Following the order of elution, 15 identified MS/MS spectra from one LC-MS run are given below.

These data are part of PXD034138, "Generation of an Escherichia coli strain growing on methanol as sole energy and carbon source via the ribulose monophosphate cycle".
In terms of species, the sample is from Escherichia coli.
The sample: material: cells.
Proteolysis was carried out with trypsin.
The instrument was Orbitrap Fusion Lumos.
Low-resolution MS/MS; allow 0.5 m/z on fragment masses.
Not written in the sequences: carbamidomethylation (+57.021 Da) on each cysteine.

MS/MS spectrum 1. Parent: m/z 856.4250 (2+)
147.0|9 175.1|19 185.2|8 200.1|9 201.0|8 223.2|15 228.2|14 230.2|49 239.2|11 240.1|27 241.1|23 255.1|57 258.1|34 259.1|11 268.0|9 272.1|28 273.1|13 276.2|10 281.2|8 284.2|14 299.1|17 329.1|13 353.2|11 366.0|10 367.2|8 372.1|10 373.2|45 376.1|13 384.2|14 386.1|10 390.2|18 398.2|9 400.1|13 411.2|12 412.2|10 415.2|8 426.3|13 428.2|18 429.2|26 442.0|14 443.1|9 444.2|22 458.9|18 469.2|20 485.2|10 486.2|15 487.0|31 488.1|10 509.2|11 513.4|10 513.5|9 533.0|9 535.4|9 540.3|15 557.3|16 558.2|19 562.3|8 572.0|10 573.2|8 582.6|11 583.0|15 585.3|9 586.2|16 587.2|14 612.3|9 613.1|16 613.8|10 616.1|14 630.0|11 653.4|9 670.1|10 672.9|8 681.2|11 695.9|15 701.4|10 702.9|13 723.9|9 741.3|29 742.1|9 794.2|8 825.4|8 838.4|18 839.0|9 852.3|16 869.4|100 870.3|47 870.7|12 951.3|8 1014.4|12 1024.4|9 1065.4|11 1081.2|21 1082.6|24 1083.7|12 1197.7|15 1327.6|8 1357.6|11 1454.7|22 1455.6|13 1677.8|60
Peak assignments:
- 147.0: y1 +K
- 444.2: y4 +PTV
- 701.4: y6 +TR
- 869.4: y8 +PA
- 1082.6: y10 +NV
- 1197.7: y11 +D
- 1357.6: y12 +C
- 1454.7: y13 +P
- 258.1: b2 +EQ
- 228.2: y2-H2O
- 951.3: y9-NH3
- 240.1: b2-H2O
- 612.3: b5-H2O
- 613.1: b5-NH3
- 825.4: b7-H2O
- 230.2: a2
- 870.3: y8+i
- 1083.7: y10+i
- 1455.6: y13+i
Top hit: EQPCDNVPATRPTVK
Match confidence: confident
Error: -0.3 ppm | Matched intensity: 28% | Bonds covered: 8 of 14 | From protein: Periplasmic trehalase (treA, P13482)

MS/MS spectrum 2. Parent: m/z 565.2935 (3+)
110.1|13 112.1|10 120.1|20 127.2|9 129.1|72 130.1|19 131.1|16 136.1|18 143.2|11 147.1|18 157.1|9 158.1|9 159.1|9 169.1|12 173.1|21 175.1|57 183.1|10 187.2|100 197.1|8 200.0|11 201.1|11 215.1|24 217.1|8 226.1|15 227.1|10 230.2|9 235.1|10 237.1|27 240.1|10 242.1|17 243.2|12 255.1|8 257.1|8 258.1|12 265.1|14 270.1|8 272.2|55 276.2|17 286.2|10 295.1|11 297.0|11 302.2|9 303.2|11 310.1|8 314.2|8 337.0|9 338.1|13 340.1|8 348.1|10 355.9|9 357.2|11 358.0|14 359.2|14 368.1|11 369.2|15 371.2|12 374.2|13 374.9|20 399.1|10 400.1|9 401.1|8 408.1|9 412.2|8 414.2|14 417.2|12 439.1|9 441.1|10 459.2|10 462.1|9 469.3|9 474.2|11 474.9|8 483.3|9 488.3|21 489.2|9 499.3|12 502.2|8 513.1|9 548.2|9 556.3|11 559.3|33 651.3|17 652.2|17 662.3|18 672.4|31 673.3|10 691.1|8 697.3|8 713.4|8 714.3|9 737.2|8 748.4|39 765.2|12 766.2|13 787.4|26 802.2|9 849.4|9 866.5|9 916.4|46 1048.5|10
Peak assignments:
- 175.1: y1 +R
- 303.2: y2 +K
- 417.2: y3 +N
- 488.3: y4 +A
- 651.3: y5 +Y
- 748.4: y6 +P
- 1048.5: y9 +GEN
- 242.1: b2 +IQ
- 157.1: y1-H2O
- 286.2: y2-NH3
- 499.3: b4-H2O
- 559.3: precursor-H2O³⁺
- 120.1: imm F
- 136.1: imm Y
- 489.2: y4+i
Top hit: IQFKEGENPYANKR
Match confidence: confident
Error: +0.2 ppm | Matched intensity: 19% | Bonds covered: 8 of 13 | From protein: GTPase Der (der, P0A6P6)

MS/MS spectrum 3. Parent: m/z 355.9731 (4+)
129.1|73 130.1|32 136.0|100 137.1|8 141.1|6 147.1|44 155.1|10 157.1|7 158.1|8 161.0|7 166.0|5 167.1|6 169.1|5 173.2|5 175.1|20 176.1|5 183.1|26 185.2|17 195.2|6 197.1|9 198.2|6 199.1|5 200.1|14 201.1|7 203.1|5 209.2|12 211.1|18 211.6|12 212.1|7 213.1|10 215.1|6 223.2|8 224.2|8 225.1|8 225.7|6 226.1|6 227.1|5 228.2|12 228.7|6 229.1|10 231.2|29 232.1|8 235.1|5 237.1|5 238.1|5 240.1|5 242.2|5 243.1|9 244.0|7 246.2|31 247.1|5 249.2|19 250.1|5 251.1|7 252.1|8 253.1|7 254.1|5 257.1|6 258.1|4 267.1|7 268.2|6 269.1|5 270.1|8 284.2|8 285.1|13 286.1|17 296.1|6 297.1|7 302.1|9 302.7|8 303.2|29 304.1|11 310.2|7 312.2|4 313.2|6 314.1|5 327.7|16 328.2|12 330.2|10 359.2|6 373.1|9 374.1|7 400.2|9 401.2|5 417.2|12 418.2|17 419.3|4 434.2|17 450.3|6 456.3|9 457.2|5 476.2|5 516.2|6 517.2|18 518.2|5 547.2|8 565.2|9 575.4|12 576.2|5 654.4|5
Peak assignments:
- 147.1: y1 +K
- 246.2: y2 +V
- 359.2: y3 +L
- 456.3: y4 +P
- 373.1: b3 +MKI
- 129.1: y1-H2O
- 575.4: y5-H2O
- 243.1: b2-NH3
- 576.2: y5-H2O+i
Top hit: MKIVEVKHPLVK
Match confidence: fairly confident
Error: -0.2 ppm | Matched intensity: 18% | Bonds covered: 5 of 11 | From protein: Uracil phosphoribosyltransferase (upp, P0A8F2)

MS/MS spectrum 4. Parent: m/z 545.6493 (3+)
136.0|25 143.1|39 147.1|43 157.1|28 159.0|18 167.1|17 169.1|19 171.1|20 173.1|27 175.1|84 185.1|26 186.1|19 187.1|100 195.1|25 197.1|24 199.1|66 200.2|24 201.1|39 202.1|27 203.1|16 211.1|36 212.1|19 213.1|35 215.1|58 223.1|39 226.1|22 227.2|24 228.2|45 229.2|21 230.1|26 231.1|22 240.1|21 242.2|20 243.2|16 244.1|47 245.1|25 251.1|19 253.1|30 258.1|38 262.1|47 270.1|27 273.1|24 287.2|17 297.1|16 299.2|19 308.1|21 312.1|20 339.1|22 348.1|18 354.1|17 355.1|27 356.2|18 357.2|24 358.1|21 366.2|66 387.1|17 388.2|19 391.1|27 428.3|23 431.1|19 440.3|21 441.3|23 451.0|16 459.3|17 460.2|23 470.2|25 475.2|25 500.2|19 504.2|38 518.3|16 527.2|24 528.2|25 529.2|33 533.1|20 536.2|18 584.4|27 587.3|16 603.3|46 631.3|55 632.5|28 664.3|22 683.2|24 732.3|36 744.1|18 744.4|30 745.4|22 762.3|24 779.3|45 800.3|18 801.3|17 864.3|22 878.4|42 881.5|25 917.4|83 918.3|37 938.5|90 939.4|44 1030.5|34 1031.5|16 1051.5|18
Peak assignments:
- 175.1: y1 +R
- 431.1: y3 +QK
- 631.3: y5 +VT
- 744.4: y6 +L
- 881.5: y7 +H
- 441.3: y7²⁺
- 938.5: y8 +G
- 1051.5: y9 +I
- 228.2: b2 +VQ
- 357.2: b3 +E
- 584.4: b5 +NL
- 603.3: b11²⁺
- 157.1: y1-H2O
- 470.2: y12³⁺ or y8²⁺
- 632.5: y5+i
- 939.4: y8+i
Top hit: VQENLIGHLVTQKR
Match confidence: confident
Error: -0.2 ppm | Matched intensity: 21% | Bonds covered: 9 of 13 | From protein: Protein Syd (syd, Q8X6T2)

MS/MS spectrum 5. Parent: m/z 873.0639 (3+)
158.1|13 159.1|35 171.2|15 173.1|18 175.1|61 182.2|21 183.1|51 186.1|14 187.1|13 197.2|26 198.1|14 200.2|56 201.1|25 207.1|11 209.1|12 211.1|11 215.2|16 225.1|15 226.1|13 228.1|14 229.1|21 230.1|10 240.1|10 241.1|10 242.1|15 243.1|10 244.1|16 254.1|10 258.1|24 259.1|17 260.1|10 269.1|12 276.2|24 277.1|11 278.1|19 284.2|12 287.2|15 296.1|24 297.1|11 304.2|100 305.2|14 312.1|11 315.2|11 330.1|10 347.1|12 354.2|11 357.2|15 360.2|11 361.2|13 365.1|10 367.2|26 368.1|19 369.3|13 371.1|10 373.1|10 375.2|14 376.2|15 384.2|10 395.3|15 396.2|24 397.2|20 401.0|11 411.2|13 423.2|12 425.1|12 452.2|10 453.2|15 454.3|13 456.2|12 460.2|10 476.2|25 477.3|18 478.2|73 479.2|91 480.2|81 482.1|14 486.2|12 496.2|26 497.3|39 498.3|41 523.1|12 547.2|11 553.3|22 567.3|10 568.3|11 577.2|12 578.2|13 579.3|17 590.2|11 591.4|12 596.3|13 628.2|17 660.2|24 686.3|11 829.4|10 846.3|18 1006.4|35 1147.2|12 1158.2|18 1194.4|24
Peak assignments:
- 175.1: y1 +R
- 304.2: y2 +E
- 476.2: y4 +GD
- 547.2: y5 +A
- 660.2: y6 +L
- 846.3: y8 +GE
- 1006.4: y9 +C
- 1194.4: y11 +GM
- 228.1: b2 +QV
- 456.2: b4 +ID
- 376.2: b7²⁺ +ASH
- 596.3: b6-H2O
- 200.2: a2
- 159.1: imm W
Top hit: QVIDASHAEGKWTGMCGELAGDER
Match confidence: confident
Error: +0.1 ppm | Matched intensity: 23% | Bonds covered: 11 of 23 | From protein: Phosphoenolpyruvate-protein phosphotransferase (ptsI, P08839)

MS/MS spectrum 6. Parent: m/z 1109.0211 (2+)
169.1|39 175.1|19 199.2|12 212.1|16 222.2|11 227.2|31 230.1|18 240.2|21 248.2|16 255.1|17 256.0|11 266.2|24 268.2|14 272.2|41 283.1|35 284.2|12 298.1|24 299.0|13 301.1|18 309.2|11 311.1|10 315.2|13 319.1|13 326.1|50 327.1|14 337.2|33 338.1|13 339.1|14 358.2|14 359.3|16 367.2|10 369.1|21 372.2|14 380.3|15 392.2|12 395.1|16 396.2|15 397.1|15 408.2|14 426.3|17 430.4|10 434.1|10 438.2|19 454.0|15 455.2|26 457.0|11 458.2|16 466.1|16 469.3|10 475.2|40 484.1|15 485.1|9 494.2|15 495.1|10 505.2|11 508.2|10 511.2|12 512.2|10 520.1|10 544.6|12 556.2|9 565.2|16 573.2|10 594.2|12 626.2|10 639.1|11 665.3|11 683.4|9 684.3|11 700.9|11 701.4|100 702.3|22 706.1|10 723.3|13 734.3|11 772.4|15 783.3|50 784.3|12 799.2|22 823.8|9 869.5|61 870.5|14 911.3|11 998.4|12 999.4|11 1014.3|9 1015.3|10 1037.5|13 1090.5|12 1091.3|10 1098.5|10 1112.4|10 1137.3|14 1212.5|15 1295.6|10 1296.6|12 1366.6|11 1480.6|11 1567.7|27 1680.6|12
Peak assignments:
- 175.1: y1 +R
- 272.2: y2 +P
- 458.2: y3 +W
- 783.3: y6 +PNN
- 911.3: y7 +Q
- 998.4: y8 +S
- 1212.5: y10 +DV
- 301.1: b3 +ATQ
- 372.2: b4 +A
- 255.1: y2-NH3
- 283.1: b3-H2O
- 455.2: b5-H2O
- 784.3: y6+i
Top hit: ATQATLSNAM[Oxidation]DVSQPNNWPR
Match confidence: fairly confident
Error: -0.2 ppm | Matched intensity: 17% | Bonds covered: 9 of 19 | From protein: Threonine synthase (thrC, P00934)

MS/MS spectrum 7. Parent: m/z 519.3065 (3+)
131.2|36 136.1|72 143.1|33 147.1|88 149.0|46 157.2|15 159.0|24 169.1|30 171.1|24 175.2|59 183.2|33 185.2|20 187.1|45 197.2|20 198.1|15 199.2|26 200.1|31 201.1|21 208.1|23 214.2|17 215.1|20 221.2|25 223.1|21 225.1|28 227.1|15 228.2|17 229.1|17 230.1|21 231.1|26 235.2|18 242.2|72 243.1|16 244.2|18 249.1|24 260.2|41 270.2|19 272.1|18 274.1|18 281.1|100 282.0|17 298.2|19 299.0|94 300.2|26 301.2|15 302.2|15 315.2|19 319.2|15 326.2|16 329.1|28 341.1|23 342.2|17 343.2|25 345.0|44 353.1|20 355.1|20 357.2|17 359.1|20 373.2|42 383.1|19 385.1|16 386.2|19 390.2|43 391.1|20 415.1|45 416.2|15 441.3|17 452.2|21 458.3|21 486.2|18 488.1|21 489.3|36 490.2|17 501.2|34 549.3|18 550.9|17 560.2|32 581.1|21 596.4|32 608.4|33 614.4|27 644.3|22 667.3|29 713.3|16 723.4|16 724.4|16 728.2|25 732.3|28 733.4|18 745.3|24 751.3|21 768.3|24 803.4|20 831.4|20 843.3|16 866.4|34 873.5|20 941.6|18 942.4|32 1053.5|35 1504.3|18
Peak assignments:
- 147.1: y1 +K
- 260.2: y2 +I
- 187.1: y3²⁺ +I
- 488.1: y4 +D
- 644.3: y6 +GV
- 745.3: y7 +T
- 873.5: y8 +K
- 550.9: y11²⁺ +GGL
- 608.4: y12²⁺ +D
- 341.1: b3 +LQV
- 225.1: b2-NH3
- 214.2: a2
- 242.2: b2 or y2-H2O
- 373.2: y3 or y7²⁺
Top hit: LQVDGGLKTGVDIIK
Match confidence: confident
Error: -0.3 ppm | Matched intensity: 18% | Bonds covered: 9 of 14 | From protein: Glutamate synthase [NADPH] large chain (gltB, P09831)

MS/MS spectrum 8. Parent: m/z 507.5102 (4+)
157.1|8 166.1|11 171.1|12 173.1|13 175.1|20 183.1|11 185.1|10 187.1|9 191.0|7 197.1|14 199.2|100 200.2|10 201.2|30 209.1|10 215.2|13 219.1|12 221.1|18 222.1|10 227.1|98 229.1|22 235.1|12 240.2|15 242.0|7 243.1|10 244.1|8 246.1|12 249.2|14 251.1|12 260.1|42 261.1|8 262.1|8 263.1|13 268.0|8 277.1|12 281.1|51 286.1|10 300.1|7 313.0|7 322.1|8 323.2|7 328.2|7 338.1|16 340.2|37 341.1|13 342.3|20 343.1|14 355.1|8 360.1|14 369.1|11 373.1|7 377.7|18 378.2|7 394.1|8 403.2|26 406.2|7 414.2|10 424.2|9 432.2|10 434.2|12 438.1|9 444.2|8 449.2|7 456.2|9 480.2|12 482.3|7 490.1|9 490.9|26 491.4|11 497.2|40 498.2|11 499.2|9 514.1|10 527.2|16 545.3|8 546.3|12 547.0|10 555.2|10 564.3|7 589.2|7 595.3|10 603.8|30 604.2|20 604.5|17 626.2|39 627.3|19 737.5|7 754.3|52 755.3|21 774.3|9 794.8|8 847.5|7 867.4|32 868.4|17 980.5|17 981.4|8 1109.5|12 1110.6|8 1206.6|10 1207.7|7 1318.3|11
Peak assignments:
- 175.1: y1 +R
- 246.1: y2 +A
- 360.1: y3 +N
- 497.2: y4 +H
- 249.2: y4²⁺
- 626.2: y5 +E
- 754.3: y6 +K
- 377.7: y6²⁺
- 867.4: y7 +L
- 434.2: y7²⁺
- 980.5: y8 +L
- 490.9: y8²⁺
- 555.2: y9²⁺ +E
- 1206.6: y10 +P
- 603.8: y10²⁺
- 403.2: y10³⁺
- 260.1: b3 +SGD
- 373.1: b4 +L
- 545.3: b6 +TA
- 157.1: y1-H2O
- 229.1: y2-NH3
- 480.2: y4-NH3
- 242.0: b3-H2O
- 355.1: b4-H2O
- 456.2: b5-H2O
- 527.2: b6-H2O
- 498.2: y4+i
- 627.3: y5+i
- 755.3: y6+i
- 868.4: y7+i
- 981.4: y8+i
- 1207.7: y10+i
Top hit: SGDLTAFEPELLKEHNAR
Match confidence: confident
Error: -0.1 ppm | Matched intensity: 38% | Bonds covered: 13 of 17 | From protein: Tail-specific protease (prc, P23865)

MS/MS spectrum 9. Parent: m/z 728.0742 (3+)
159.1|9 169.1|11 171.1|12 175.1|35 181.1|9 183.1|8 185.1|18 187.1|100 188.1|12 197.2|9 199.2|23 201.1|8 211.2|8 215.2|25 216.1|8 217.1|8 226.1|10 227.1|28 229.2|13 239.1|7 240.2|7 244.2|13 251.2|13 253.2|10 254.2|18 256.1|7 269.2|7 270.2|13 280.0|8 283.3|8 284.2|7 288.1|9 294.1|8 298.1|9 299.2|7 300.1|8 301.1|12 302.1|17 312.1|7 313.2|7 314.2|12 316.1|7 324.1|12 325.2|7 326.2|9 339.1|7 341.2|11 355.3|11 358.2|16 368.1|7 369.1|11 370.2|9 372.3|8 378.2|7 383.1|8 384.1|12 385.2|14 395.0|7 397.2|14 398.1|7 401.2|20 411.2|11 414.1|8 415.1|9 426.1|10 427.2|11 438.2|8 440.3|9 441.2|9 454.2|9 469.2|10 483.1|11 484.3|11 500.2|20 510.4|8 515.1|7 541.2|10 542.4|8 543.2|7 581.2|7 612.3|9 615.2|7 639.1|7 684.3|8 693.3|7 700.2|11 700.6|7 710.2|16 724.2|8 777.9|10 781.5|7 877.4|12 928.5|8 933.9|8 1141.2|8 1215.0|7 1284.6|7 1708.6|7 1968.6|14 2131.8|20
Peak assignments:
- 175.1: y1 +R
- 401.2: y3 +PE
- 201.1: y3²⁺
- 1284.6: y11
- 777.9: y13²⁺ +LR
- 877.4: y15²⁺ +AE
- 933.9: y16²⁺ +I
- 215.2: b2 +TI
- 316.1: b3 +T
- 383.1: y3-H2O
- 384.1: y3-NH3
- 411.2: b4-H2O
- 187.1: a2
- 288.1: a3
- 500.2: y4 or b5
Top hit: TITIAELRDEKGELLVPER
Match confidence: fairly confident
Error: +0.1 ppm | Matched intensity: 25% | Bonds covered: 7 of 18 | From protein: Type II NADH:quinone oxidoreductase (ndh, P00393)

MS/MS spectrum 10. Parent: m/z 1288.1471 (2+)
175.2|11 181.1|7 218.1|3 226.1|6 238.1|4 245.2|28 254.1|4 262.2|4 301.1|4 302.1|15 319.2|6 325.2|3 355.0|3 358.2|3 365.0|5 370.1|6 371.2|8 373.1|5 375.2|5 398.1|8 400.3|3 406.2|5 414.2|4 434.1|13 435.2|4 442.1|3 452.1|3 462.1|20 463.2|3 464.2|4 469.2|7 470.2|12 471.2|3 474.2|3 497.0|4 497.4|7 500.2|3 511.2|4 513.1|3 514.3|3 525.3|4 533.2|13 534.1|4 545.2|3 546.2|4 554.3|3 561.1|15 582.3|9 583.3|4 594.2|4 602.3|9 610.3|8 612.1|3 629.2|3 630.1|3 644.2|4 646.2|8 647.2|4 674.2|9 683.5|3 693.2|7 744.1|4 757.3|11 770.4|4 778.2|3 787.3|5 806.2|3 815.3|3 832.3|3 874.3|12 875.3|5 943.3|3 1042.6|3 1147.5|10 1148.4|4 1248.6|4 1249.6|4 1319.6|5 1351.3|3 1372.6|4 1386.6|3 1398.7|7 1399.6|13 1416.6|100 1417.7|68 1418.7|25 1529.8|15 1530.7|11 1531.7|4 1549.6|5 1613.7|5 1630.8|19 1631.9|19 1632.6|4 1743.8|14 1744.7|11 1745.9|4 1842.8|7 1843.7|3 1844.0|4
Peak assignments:
- 175.2: y1 +R
- 262.2: y2 +S
- 375.2: y3 +I
- 474.2: y4 +V
- 602.3: y6 +GA
- 787.3: y8 +NA
- 874.3: y9 +S
- 1147.5: y12 +GSE
- 1248.6: y13 +T
- 1319.6: y14 +A
- 1416.6: y15 +P
- 1529.8: y16 +L
- 1630.8: y17 +T
- 1743.8: y18 +L
- 832.3: b8
- 770.4: y8-NH3
- 1398.7: y15-H2O
- 1399.6: y15-NH3
- 1613.7: y17-NH3
- 254.1: b3-H2O
- 875.3: y9+i
- 1148.4: y12+i
- 1417.7: y15+i
- 1530.7: y16+i
- 1631.9: y17+i
- 1744.7: y18+i
Top hit: SAIPM[Oxidation]GCVLTLPATGSESNAGAVISR
Match confidence: confident
Error: +0.6 ppm | Matched intensity: 46% | Bonds covered: 14 of 25 | From protein: NADPH-dependent aldehyde reductase YqhD (yqhD, Q46856)

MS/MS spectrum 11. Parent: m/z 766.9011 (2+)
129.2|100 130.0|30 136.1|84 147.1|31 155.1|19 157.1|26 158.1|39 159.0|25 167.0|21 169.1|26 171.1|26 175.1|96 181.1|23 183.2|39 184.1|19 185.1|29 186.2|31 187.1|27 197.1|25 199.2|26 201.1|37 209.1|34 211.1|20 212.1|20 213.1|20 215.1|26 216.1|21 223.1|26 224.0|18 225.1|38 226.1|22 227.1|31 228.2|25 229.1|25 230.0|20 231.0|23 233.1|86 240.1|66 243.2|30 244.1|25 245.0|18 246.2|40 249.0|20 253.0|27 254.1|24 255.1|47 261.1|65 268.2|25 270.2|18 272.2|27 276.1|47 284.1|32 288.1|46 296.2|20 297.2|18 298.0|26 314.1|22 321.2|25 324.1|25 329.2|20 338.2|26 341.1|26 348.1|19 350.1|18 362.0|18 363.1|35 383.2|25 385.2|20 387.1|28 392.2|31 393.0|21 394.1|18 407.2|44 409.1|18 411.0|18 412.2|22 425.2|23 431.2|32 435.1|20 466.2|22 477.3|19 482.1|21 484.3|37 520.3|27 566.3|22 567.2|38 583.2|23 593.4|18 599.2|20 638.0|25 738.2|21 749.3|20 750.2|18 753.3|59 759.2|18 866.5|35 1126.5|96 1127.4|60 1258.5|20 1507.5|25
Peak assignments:
- 175.1: y1 +R
- 338.2: y2 +Y
- 425.2: y3 +S
- 482.1: y4 +G
- 583.2: y5 +T
- 753.3: y7 +GL
- 866.5: y8 +I
- 1126.5: y10 +PY
- 276.1: b2 +FK
- 407.2: b3 +M
- 157.1: y1-H2O
- 158.1: y1-NH3
- 321.2: y2-NH3
- 136.1: imm Y
- 1127.4: y10+i
Top hit: FKMPYIGLTGSYR
Match confidence: confident
Error: +1.3 ppm | Matched intensity: 23% | Bonds covered: 9 of 12 | From protein: Protease 7 (ompT, P58603)

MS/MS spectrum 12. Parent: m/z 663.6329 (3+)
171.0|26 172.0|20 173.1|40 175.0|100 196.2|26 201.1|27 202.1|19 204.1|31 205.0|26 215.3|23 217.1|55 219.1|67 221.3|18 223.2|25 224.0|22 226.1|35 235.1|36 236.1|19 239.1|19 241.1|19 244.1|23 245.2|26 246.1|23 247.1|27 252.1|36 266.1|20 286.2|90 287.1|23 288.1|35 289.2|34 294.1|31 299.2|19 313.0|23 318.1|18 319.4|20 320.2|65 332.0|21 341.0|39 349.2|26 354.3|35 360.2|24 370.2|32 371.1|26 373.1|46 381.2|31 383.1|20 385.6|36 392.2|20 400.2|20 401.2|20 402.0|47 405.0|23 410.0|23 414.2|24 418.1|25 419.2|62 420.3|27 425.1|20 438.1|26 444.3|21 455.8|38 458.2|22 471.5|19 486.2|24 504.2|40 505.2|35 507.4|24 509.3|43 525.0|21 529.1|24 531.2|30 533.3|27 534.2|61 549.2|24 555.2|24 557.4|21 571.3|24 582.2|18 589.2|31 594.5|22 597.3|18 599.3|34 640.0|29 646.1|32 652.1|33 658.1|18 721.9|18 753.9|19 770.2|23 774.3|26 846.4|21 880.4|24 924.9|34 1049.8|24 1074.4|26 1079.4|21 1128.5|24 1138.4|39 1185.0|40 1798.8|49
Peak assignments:
- 175.0: y1 +R
- 455.8: y7²⁺
- 1138.4: y9 +DL
- 557.4: y14³⁺
- 173.1: b2 +GD
- 320.2: b3 +F
- 419.2: b4 +V
- 1079.4: b10
- 286.2: y2-NH3
- 401.2: b4-H2O
- 458.2: b5-H2O
Top hit: GDFVGFDIDLGNEM[Oxidation]CKR
Match confidence: fairly confident
Error: +0.0 ppm | Matched intensity: 17% | Bonds covered: 6 of 16 | From protein: Lysine/arginine/ornithine-binding periplasmic protein (argT, P09551)

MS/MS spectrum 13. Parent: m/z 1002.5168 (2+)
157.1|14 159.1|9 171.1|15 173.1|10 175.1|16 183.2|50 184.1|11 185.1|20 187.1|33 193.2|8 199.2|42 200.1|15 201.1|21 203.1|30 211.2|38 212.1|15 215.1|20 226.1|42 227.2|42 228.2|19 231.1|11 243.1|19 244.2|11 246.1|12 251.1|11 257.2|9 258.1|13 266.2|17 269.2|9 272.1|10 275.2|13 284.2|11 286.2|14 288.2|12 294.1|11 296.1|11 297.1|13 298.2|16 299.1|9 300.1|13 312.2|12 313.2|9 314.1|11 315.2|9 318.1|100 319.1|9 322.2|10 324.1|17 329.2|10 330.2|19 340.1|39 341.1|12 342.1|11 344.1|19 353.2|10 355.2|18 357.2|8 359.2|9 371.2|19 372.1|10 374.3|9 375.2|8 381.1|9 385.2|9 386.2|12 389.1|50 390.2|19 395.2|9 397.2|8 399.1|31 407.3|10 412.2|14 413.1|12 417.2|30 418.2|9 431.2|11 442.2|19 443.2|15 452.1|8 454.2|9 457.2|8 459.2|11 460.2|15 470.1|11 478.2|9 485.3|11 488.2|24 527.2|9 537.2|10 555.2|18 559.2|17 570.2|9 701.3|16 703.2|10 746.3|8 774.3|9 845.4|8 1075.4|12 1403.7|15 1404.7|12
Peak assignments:
- 246.1: y2 +VK
- 374.3: y3 +K
- 559.2: y5 +AN
- 701.3: y7 +AA
- 1403.7: y13
- 203.1: b2 +SD
- 318.1: b3 +D
- 417.2: b4 +V
- 488.2: b5 +A
- 357.2: y3-NH3
- 185.1: b2-H2O
- 300.1: b3-H2O
- 399.1: b4-H2O
- 470.1: b5-H2O
- 175.1: a2
- 389.1: a4
- 460.2: a5
- 418.2: b4+i
- 1404.7: y13+i
Top hit: SDDVALPLEFTDAAANKVK
Match confidence: confident
Error: -1.0 ppm | Matched intensity: 27% | Bonds covered: 9 of 18 | From protein: Iron-sulfur cluster insertion protein ErpA (erpA, P0ACC5)

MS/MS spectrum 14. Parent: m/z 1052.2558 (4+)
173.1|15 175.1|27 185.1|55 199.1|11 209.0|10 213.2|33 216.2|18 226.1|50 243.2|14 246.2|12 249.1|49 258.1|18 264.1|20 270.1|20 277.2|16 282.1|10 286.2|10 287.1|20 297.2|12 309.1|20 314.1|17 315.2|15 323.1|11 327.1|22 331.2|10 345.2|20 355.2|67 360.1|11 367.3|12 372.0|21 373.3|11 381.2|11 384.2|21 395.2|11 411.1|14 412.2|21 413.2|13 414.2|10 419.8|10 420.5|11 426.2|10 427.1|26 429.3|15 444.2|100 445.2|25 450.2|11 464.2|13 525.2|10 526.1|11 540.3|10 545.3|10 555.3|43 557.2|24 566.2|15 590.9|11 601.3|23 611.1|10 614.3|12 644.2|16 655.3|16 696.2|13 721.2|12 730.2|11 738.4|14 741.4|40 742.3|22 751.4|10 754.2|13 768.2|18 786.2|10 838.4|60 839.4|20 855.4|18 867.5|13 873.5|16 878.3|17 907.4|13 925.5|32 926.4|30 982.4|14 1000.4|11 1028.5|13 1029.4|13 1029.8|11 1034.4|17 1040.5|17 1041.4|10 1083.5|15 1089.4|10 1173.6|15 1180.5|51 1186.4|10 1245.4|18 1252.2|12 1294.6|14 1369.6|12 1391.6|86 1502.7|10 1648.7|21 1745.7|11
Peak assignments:
- 175.1: y1 +R
- 246.2: y2 +A
- 444.2: y4 +PT
- 557.2: y5 +I
- 644.2: y6 +S
- 741.4: y7 +P
- 838.4: y8 +P
- 419.8: y8²⁺
- 925.5: y9 +S
- 1040.5: y10 +D
- 1369.6: y13 +SNQ
- 1180.5: y23²⁺
- 1294.6: y25²⁺ +DL
- 277.2: b2 +IY
- 867.5: b15²⁺
- 426.2: y4-H2O
- 540.3: y5-NH3
- 907.4: y9-H2O
- 360.1: b3-H2O
- 249.1: a2
- 464.2: a4
- 445.2: y4+i
- 742.3: y7+i
- 839.4: y8+i
- 1041.4: y10+i
Top hit: IYTNAEELVGKPFRDLGEVSGDSCQASNQDSPPSIPTAR
Match confidence: fairly confident
Error: -0.7 ppm | Matched intensity: 32% | Bonds covered: 14 of 38 | From protein: Outer membrane lipoprotein RcsF (rcsF, P69411)

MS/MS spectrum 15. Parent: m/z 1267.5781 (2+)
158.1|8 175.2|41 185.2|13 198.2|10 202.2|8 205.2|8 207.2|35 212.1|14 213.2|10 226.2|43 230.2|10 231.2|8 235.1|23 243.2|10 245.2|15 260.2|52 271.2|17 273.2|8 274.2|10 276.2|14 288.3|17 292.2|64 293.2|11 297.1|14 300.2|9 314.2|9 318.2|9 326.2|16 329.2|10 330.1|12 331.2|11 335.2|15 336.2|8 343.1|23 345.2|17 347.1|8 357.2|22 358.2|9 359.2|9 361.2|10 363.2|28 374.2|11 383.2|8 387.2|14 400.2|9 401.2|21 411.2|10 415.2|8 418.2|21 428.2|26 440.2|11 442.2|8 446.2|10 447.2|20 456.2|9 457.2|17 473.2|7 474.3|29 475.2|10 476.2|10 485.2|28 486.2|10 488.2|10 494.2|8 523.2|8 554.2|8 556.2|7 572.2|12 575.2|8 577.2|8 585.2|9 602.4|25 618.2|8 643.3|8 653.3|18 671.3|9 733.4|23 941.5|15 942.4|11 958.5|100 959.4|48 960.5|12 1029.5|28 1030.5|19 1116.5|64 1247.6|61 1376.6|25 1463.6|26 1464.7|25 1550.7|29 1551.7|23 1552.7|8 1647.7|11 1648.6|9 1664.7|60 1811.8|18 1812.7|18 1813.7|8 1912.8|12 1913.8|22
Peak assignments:
- 175.2: y1 +R
- 288.3: y2 +L
- 387.2: y3 +V
- 474.3: y4 +S
- 602.4: y5 +Q
- 733.4: y6 +M
- 958.5: y8 +PQ
- 1029.5: y9 +A
- 1116.5: y10 +S
- 1247.6: y11 +M
- 1376.6: y12 +E
- 1463.6: y13 +S
- 1550.7: y14 +S
- 1664.7: y15 +N
- 1811.8: y16 +F
- 1912.8: y17 +T
- 235.1: b2 +SF
- 292.2: b3 +G
- 363.2: b4 +A
- 494.2: b5 +M
- 158.1: y1-NH3
- 271.2: y2-NH3
- 941.5: y8-NH3
- 345.2: b4-H2O
- 476.2: b5-H2O
- 207.2: a2
- 335.2: a4
- 475.2: y4+i
- 942.4: y8-NH3+i
- 959.4: y8+i
- 1030.5: y9+i
- 1464.7: y13+i
- 1551.7: y14+i
- 1812.7: y16+i
Top hit: SFGAMQTFNSSEMSAPQMQSVLR
Match confidence: confident
Error: +0.7 ppm | Matched intensity: 54% | Bonds covered: 20 of 22 | From protein: Galactitol 1-phosphate 5-dehydrogenase (gatD, P0A9S4)